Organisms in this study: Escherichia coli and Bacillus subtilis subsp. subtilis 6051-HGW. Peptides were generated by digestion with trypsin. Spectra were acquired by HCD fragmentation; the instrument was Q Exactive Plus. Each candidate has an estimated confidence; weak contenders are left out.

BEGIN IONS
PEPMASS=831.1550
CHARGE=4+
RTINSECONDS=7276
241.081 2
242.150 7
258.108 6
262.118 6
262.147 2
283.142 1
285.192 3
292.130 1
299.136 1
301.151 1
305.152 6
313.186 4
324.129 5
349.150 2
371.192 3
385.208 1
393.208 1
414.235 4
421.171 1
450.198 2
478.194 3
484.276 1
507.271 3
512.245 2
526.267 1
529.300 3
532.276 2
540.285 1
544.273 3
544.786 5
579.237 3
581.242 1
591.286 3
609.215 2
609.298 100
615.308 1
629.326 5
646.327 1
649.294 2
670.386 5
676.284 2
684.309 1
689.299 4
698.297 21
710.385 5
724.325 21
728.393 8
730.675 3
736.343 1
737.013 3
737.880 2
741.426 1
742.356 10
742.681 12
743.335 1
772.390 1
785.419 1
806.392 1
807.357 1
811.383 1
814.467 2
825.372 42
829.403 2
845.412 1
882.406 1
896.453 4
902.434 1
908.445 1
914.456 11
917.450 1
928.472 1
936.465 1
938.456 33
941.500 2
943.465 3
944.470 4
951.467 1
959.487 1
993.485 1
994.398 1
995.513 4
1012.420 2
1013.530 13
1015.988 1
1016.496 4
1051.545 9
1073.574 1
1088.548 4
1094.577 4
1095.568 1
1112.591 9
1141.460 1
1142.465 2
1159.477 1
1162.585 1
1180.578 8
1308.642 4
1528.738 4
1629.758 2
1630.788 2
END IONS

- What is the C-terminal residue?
  Arginine (R)

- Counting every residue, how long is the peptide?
  A total of 32 residues.

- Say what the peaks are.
  y2 +SR = 262.147, y4 +SY = 512.245, y5 +P = 609.298, y5²⁺ = 305.152, y6 +D = 724.325, y7 +T = 825.372, y8 +L = 938.456, y9 +I = 1051.545, y9²⁺ = 526.267, y10 +E = 1180.578, y11 +Q = 1308.642, y13 +GY = 1528.738, y14 +T = 1629.758, b3 +AIG = 242.150, b4 +A = 313.186, b5 +T = 414.235, b8 +GSA = 629.326, b9 +V = 728.393, b10 +G = 785.419, b11 +E = 914.456, b12 +V = 1013.530, b13 +V = 1112.591, y5-H2O = 591.286, y7-H2O = 807.357, y14-H2O²⁺ = 806.392, b9-H2O = 710.385, b11-H2O = 896.453, b12-H2O = 995.513, b13-H2O = 1094.577, a4 = 285.192, internal-QE = 258.108, internal-FN = 262.118, internal-YQ = 292.130, internal-GYQ = 349.150, internal-QEI = 371.192, internal-VGEV = 385.208, internal-YQE = 421.171, internal-FNTS = 450.198, internal-GYQE = 478.194, internal-QEIL = 484.276

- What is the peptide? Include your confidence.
  AIGATGSAVGEVVFNTSMTGYQEILTDPSYSR (confidence 0.99)